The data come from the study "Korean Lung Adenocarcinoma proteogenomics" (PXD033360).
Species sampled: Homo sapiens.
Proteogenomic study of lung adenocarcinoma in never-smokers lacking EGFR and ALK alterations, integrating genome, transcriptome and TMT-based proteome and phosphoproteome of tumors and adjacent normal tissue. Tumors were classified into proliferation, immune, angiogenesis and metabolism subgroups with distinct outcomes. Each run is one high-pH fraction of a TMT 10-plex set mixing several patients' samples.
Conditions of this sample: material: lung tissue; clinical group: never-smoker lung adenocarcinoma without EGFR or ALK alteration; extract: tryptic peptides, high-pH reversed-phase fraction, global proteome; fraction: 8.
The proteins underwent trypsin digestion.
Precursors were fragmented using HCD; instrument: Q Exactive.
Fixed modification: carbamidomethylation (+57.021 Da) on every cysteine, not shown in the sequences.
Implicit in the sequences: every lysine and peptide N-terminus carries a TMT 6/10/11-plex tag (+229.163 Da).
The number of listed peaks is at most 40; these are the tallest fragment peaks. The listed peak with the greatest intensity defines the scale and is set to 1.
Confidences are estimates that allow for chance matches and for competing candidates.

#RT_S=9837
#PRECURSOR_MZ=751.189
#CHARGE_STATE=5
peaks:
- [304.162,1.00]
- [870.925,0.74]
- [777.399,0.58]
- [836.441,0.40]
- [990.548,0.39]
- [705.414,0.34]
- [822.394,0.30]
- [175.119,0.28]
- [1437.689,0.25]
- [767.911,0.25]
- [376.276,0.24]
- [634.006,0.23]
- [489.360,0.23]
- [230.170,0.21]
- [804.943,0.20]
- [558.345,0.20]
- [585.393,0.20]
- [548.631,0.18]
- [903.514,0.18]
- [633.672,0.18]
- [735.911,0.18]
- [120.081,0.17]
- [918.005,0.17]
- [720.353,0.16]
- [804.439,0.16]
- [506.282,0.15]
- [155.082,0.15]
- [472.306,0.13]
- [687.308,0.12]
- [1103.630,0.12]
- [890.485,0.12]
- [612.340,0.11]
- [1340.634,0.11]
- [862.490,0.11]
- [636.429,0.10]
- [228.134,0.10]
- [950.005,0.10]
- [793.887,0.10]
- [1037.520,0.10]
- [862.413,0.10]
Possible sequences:
1. FEVGDIM[Oxidation]LIRDHINLPGFSGQNPLRGPNDER (90%)
Theoretical neutral mass: 3750.9103 Da | Explained intensity: 62% | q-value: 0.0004 | Source protein: Purine nucleoside phosphorylase (PNP, P00491) | Protein positions: 124-154
Marked peaks:
ion	m/z
F immonium	120.08
internal PG	155.08
y1	175.12
internal IN	228.13
intact tag	230.17
y2	304.16
b2	506.28
b14 3+	633.67
b14 3+ iso1	634.01
y6	687.31
y13 2+	720.35
b11 2+	767.91
b5	777.40
y14 2+	793.89
y15 2+	822.39
b12 2+	836.44
y16-NH3 2+	862.41
a6	862.49
y16 2+	870.93
b6	890.49
b14 2+	950.01
b7	1037.52